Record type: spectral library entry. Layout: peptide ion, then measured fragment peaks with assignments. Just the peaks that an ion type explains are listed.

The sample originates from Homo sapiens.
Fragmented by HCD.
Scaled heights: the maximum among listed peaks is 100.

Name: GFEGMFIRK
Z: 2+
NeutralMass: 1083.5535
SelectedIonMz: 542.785
peak_list:
  120.081: 53  # F immonium
  129.103: 5  # y1-H2O
  130.086: 1  # y1-NH3
  147.113: 3  # y1
  177.102: 100  # a2
  187.071: 3  # internal-EG
  205.097: 36  # b2
  249.123: 3  # internal-FE-CO
  277.118: 3  # internal-FE
  282.186: 3  # y4²⁺
  303.213: 9  # y2
  334.139: 4  # b3
  336.138: 2  # internal-GMF
  376.218: 9  # y6²⁺
  391.161: 3  # b4
  416.299: 11  # y3
  431.734: 25  # y7-H2O²⁺
  440.739: 16  # y7²⁺
  514.275: 5  # y8²⁺
  546.340: 3  # y4-NH3
  563.367: 32  # y4
  694.408: 17  # y5
  751.428: 89  # y6
  862.457: 11  # y7-H2O
  863.450: 6  # y7-NH3
  880.471: 66  # y7
Estimated probability: 99%

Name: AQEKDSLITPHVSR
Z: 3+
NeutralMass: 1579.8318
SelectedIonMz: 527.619
peak_list:
  110.071: 6  # H immonium
  175.119: 12  # y1
  183.076: 6  # b2-NH3
  200.103: 13  # b2
  201.123: 12  # internal-SL
  215.139: 4  # internal-IT
  235.119: 12  # internal-PH
  249.643: 33  # y4²⁺
  262.149: 5  # y2
  298.169: 38  # y5²⁺
  316.151: 4  # internal-DSL
  361.219: 13  # y3
  498.280: 21  # y4
  521.943: 4  # precursor-NH3³⁺
  578.307: 4  # y5-NH3
  595.333: 100  # y5
  626.859: 4  # y11²⁺
  641.286: 3  # b6-H2O
  659.302: 7  # b6
  696.380: 26  # y6
  754.375: 4  # b7-H2O
  755.362: 4  # b7-NH3
  772.384: 22  # b7
  809.458: 10  # y7
  885.470: 10  # b8
Estimated probability: 99%